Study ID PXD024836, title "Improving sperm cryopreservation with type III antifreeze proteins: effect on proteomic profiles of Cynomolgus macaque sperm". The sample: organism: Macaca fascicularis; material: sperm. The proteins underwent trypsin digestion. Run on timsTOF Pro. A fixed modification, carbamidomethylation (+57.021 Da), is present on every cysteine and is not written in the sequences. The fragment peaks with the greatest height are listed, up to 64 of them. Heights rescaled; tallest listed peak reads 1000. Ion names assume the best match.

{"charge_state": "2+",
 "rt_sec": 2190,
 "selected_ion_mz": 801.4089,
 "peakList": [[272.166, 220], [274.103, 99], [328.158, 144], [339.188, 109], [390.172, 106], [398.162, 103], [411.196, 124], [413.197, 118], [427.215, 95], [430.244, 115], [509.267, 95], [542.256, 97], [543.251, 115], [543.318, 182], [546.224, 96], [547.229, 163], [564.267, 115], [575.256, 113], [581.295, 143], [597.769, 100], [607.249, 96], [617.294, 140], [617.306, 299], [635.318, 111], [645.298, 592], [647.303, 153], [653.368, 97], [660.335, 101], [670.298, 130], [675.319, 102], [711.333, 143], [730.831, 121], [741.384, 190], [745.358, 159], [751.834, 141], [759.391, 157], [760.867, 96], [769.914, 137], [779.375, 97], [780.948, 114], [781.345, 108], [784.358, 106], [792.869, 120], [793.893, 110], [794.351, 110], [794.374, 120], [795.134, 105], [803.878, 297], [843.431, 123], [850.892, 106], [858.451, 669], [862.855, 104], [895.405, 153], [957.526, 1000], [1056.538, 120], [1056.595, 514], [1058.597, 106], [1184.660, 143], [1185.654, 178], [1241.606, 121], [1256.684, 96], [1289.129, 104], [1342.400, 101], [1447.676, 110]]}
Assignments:
y2: 272.166
y4: 430.244
y5: 543.318
y7: 759.391
y8: 858.451
y9: 957.526
y10: 1056.595
y11: 1184.660
b6: 546.224
b7: 645.298
b9: 843.431
y7-H2O: 741.384
b7-CH4SO: 581.295
b13-H2O: 1241.606
a7: 617.306
int(GAAQ): 328.158
y11 iso1: 1185.654
Match: AM[+15.9949]GAAQVVVTDLSAPR
Confidence: 90%
Mods: oxidation on M2 | Chemical formula: C67H116N20O23S | Bond coverage: 8 of 15 | Measured neutral mass: 1600.803 Da | Order not shown by the fragments: A1-A5, T10-D11, S13-A14, P15-R16